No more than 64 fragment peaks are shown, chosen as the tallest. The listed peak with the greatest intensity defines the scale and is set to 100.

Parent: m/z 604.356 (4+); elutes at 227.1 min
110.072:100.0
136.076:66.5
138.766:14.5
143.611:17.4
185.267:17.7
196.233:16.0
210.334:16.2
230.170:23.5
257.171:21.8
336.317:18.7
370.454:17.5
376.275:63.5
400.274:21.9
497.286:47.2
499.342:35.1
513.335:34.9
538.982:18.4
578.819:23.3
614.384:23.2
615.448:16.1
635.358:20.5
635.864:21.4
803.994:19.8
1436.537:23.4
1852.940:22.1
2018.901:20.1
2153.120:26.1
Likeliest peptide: (+229.16)-GLVHTQAGYLLYAALTHK(+229.16)
Estimated confidence: fairly confident
Theoretical neutral mass: 2413.3887 Da
Explained intensity: 66%
Source protein: Propionate--CoA ligase (ACSS1, G1T4S6)
Position in protein: 245-262
Species: Oryctolagus cuniculus
Order not shown by the fragments: G1-L2, H4-G8, L11-L15
Matched peaks:
ion	m/z
imm(H)	110.072
imm(Y)	136.076
cleaved tag	230.170
y2^2	257.171
y1	376.275
b2	400.274
b8^2	497.286
b3	499.342
y2	513.335
b9^2	578.819
y3	614.384
b10^2	635.358
b10^2 M+1	635.864

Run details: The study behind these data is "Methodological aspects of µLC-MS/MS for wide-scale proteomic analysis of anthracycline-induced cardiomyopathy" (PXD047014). organism=Oryctolagus cuniculus. Conditions of this sample: strain: New Zealand White; material: left ventricular myocardium; tmt channels: daunorubicin-treated and saline control, 3 animals each. Proteins were subjected to digestion with trypsin. Instrument: Q Exactive; fragmentation: HCD.